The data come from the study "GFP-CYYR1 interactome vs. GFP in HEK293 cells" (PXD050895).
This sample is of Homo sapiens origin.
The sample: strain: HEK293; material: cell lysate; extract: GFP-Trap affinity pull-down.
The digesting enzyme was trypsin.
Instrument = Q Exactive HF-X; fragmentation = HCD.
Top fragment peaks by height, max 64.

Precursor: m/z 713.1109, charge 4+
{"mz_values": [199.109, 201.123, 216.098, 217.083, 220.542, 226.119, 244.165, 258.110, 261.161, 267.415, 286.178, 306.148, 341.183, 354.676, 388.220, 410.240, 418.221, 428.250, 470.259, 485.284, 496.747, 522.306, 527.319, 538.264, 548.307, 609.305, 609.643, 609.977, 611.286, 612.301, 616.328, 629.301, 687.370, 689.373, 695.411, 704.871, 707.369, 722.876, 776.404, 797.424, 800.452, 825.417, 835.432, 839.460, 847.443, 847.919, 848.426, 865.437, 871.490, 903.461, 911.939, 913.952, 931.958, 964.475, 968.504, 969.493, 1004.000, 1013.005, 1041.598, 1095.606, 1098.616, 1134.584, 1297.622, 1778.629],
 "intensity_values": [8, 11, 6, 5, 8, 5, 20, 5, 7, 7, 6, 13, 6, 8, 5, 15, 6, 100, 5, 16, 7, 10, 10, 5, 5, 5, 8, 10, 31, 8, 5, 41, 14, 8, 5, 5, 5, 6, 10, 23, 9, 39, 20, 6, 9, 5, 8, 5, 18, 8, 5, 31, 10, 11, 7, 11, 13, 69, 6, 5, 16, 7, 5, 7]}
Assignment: RGEAAGSPVPTPPRSPAQEEPTDFLSR [highly likely, 90%]
Modified residues: none; Calculated mass: 2848.4104 Da; Backbone bonds with an ion: 9 of 26; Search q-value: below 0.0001; Species: Homo sapiens; Order not shown by the fragments: R1-S7, P8-V9, P10-T11, P13-R14, S15-A17, Q18-E19, P21-D23, F24-R27
Matched peaks:
216.098 internal AGS
258.110 internal GEA
306.148 b7-H2O^2
341.183 internal GSPV
354.676 b8-H2O^2
418.221 y7^2
522.306 y4
538.264 y9-H2O^2
609.643 y16^3
609.977 y16^3 M+1
611.286 y10^2
629.301 b7
687.370 b14^2
797.424 a9
825.417 b9
835.432 y7
865.437 y15^2
913.952 y16^2
964.475 y8
1004.000 y18-H2O^2
1013.005 y18^2